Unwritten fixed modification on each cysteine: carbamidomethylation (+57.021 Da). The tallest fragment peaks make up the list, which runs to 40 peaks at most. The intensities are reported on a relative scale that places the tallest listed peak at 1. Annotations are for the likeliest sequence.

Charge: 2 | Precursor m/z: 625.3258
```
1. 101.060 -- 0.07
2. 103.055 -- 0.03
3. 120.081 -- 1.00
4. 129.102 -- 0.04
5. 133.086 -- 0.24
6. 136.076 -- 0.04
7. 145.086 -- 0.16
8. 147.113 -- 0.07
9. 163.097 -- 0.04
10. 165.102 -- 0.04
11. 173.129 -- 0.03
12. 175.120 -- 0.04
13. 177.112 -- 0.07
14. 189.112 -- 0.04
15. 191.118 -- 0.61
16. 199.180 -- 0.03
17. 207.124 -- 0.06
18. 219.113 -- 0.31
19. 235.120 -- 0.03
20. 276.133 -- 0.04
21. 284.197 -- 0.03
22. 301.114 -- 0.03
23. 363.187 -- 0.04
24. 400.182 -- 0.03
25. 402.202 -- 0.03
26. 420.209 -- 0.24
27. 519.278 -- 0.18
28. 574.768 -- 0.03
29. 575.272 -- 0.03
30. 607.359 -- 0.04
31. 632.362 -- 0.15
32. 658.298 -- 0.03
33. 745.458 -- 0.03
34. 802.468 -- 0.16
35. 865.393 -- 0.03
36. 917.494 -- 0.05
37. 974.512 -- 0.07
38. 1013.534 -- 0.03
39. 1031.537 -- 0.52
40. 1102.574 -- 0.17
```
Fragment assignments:
y1 +K 147.113
y3 +SE 363.187
y4 +G 420.209
y5 +V 519.278
y6 +L 632.362
y8 +GL 802.468
y9 +D 917.494
y11 +GG 1031.537
y12 +A 1102.574
b2 +FA 219.113
b3 +G 276.133
y1-H2O 129.102
y4-H2O 402.202
y11-H2O 1013.534
a2 191.118
int(GLL) 284.197
int(AGGD) 301.114
F immonium 120.081
Peptide call: FAGGDGLLVGSEK (99%)
Formula: C55H88N14O19 | Monoisotopic mass: 1248.6350 Da | Share of listed intensity explained: 75% | Bond coverage: 10 of 12 | Precursor neutral mass: 1248.637 Da

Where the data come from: Species: Homo sapiens. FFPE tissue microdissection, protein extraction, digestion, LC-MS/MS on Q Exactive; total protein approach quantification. The sample: material: colorectal tissue, microdissected cells (FFPE); clinical group: adenoma. The spectra were recorded with HCD fragmentation.